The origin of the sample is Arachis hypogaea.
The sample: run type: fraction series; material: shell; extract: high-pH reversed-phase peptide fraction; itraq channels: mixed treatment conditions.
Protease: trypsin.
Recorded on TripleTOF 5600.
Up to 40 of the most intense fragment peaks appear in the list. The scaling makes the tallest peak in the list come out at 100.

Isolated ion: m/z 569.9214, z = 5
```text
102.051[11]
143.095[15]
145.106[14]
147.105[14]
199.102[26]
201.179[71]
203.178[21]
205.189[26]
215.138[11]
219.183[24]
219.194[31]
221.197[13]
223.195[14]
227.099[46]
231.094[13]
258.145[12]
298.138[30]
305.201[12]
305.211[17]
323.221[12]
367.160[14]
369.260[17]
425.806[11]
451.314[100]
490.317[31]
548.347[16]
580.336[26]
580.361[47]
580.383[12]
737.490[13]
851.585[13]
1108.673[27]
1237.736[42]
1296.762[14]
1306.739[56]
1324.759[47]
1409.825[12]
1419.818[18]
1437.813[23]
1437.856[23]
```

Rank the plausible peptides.
[iTRAQ8plex]-K[iTRAQ8plex]LEEESLPEASTETIEK[iTRAQ8plex] [high]

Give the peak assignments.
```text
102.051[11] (?)
143.095[15] (?)
145.106[14] (?)
147.105[14] (?)
199.102[26] (?)
201.179[71] (?)
203.178[21] (?)
205.189[26] (?)
215.138[11] (internal TI)
219.183[24] (?)
219.194[31] (?)
221.197[13] (?)
223.195[14] (?)
227.099[46] (?)
231.094[13] (?)
258.145[12] (?)
298.138[30] (internal PEA)
305.201[12] (?)
305.211[17] (intact tag)
323.221[12] (?)
367.160[14] (?)
369.260[17] (b(1) 2+)
425.806[11] (b(2) 2+)
451.314[100] (y(1))
490.317[31] (b(3) 2+)
548.347[16] (?)
580.336[26] (?)
580.361[47] (y(2))
580.383[12] (?)
737.490[13] (?)
851.585[13] (?)
1108.673[27] (b(4))
1237.736[42] (b(5))
1296.762[14] (a(6))
1306.739[56] (b(6)-H2O)
1324.759[47] (b(6))
1409.825[12] (?)
1419.818[18] (b(7)-H2O)
1437.813[23] (?)
1437.856[23] (b(7))
```

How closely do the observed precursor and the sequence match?
The theoretical value, m/z 569.9220, yields a relative error of -1.1 ppm.